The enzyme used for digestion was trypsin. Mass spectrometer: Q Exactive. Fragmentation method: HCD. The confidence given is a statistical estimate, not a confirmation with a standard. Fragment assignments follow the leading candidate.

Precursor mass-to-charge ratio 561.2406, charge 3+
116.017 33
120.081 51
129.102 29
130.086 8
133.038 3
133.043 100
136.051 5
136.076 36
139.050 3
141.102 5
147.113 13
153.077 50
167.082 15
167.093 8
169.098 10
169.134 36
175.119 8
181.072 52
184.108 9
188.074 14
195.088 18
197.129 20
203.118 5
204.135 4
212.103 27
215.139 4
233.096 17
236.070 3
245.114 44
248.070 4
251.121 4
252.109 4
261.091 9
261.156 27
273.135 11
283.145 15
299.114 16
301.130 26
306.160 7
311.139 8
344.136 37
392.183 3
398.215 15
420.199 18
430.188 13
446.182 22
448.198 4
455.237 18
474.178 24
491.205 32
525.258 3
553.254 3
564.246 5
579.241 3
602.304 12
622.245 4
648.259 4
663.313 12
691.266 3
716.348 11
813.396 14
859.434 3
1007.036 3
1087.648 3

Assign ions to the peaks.
147.113 is y1 +K | 204.135 is y2 +G | 261.156 is y3 +G | 398.215 is y4 +H | 455.237 is y5 +G | 602.304 is y6 +F | 716.348 is y7 +N | 813.396 is y8 +P | 181.072 is b1 +(carb)-H | 344.136 is b2 +Y | 491.205 is b3 +F | 622.245 is b4 +M | 129.102 is y1-H2O | 130.086 is y1-NH3 | 691.266 is b5-H2O | 153.077 is a1 | 252.109 is internal GHG | 553.254 is internal PNFGH | 120.081 is immonium F | 133.043 is immonium C(cam) | 136.076 is immonium Y

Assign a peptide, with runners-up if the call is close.
(carb)-HYFMSC(cam)PNFGHGGK
Estimated confidence: very likely, 85%
Not ruled out: other [long shot, 15%]

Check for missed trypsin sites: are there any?
No, none.